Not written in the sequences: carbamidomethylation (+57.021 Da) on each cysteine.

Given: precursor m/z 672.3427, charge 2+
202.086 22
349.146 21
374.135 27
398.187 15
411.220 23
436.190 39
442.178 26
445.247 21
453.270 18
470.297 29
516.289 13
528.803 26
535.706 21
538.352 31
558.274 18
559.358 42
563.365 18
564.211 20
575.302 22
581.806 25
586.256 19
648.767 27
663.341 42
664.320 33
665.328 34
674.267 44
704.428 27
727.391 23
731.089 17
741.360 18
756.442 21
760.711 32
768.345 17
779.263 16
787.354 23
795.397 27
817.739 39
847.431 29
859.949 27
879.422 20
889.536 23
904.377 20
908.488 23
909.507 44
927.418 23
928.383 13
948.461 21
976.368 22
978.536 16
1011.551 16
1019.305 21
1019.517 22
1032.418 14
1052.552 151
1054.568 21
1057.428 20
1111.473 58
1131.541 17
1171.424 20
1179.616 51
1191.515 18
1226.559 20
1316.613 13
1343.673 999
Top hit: no peptide assigned
Precursor neutral mass: 1342.671 Da

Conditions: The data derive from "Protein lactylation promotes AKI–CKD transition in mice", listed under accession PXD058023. Species of origin: Mus musculus. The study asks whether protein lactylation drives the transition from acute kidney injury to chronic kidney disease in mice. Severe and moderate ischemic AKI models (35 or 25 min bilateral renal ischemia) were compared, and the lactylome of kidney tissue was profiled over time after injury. Digested with trypsin. Spectrometer: timsTOF Pro. Multiply charged fragments may be listed at their singly charged m/z, since the data were charge-deconvoluted.